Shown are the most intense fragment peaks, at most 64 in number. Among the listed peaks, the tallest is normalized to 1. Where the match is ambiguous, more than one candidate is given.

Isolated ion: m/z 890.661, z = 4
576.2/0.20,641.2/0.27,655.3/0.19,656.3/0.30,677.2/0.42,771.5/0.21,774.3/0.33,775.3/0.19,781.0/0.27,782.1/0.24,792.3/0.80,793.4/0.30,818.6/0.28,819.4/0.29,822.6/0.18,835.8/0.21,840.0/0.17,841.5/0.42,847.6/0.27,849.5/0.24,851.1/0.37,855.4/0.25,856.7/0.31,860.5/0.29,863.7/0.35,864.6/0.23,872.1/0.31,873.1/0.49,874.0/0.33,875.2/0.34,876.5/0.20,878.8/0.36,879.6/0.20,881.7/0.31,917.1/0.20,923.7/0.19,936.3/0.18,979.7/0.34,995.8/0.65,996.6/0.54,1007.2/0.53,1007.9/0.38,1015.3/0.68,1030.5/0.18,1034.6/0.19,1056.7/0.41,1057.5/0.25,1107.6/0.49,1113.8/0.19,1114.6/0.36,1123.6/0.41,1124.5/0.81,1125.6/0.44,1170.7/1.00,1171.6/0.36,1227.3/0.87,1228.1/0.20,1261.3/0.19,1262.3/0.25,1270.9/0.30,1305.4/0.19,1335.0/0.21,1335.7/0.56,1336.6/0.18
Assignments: y5 at 576.2; y6 +T at 677.2; y7 +D at 792.3; y10 +SEV at 1107.6; y23^3 at 849.5; b17^2 at 936.3; b19^2 +IK at 1056.7; b20^2 +D at 1113.8; b21^2 +I at 1170.7; b21^3 at 781.0; b22^2 +I at 1227.3; b23^2 +S at 1270.9; b23^3 at 847.6; b24^2 +E at 1335.0; b25^3 +V at 923.7; b27^3 +DT at 995.8; b16-18^2 at 876.5; b6-18 or b11^2 at 641.2; y7 M+1 at 793.4
Best candidate: DELETALIEHEMGDADTIKDIISEVDTDNDGR (confidence 0.90)
Mods: none
Elemental formula: C146H235N39O62S
Calculated mass: 3558.6155 Da
Bond coverage: 11 of 31
Measured neutral mass: 3558.615 Da

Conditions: Peptides were produced with trypsin as the protease. The fragmentation method was CID. Fragment masses are of low resolution, good to about 0.5 m/z.